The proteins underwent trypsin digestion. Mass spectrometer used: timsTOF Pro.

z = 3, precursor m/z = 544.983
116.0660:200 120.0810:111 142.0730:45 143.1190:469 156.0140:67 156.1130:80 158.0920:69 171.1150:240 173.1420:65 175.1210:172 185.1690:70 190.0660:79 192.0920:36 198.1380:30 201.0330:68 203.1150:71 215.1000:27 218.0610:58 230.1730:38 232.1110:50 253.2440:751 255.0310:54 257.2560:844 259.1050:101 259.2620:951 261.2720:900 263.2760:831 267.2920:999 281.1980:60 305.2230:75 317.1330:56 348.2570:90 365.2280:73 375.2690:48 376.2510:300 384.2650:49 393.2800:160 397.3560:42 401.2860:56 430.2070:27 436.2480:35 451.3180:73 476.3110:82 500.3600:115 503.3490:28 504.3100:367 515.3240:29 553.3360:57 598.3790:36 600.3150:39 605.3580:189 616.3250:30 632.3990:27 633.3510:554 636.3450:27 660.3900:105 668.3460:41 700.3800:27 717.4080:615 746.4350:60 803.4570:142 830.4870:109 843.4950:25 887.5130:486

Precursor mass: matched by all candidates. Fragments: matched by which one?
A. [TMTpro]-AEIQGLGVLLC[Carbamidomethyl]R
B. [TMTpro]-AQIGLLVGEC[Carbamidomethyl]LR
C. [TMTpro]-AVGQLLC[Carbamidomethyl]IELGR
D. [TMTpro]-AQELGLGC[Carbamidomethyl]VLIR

Pick D, [TMTpro]-AQELGLGC[Carbamidomethyl]VLIR. b and y ions matched to peaks: 8 for A, 3 for B, 3 for C and 12 for D.

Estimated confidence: confident
Peak identities:
175.1210	y(1)
401.2860	y(3)
500.3600	y(4)
660.3900	y(5)
717.4080	y(6)
830.4870	y(7)
887.5130	y(8)
376.2510	b(1)
504.3100	b(2)
633.3510	b(3)
746.4350	b(4)
803.4570	b(5)
158.0920	y(1)-17
384.2650	y(3)-17
700.3800	y(6)-17
616.3250	b(3)-17
348.2570	a(1)
476.3110	a(2)
605.3580	a(3)